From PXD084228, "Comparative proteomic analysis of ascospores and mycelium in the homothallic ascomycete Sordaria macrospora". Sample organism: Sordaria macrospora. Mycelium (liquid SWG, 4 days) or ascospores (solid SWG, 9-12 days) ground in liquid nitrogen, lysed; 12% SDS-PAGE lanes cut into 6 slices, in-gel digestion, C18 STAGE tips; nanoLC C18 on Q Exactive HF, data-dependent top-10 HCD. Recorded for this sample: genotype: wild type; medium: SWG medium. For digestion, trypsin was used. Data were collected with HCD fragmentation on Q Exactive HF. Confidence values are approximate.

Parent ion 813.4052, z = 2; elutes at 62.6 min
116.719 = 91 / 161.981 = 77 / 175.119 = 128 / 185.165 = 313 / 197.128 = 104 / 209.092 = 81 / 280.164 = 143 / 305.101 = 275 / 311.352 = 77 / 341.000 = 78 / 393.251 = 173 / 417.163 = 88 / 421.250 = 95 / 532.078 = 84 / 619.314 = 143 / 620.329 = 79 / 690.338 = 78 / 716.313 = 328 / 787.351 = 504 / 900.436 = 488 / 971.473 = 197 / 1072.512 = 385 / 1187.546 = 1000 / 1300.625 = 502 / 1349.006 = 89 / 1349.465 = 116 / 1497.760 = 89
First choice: EPVIDTALAFC[Carbamidomethyl]YAR, 0.99
PTMs: carbamidomethylation on C11
Theoretical neutral mass: 1624.7919 Da
Error: +2.4 ppm
Share of listed intensity explained: 64%
Bonds covered: 8 of 13
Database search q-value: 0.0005
Protein's organism: Sordaria macrospora
Measured neutral mass: 1624.796 Da
Matched peaks: 175.119 -> y1 +R, 716.313 -> y5, 787.351 -> y6 +A, 900.436 -> y7 +L, 971.473 -> y8 +A, 1072.512 -> y9 +T, 1187.546 -> y10 +D, 1300.625 -> y11 +I, 209.092 -> b2-H2O, 197.128 -> PV internal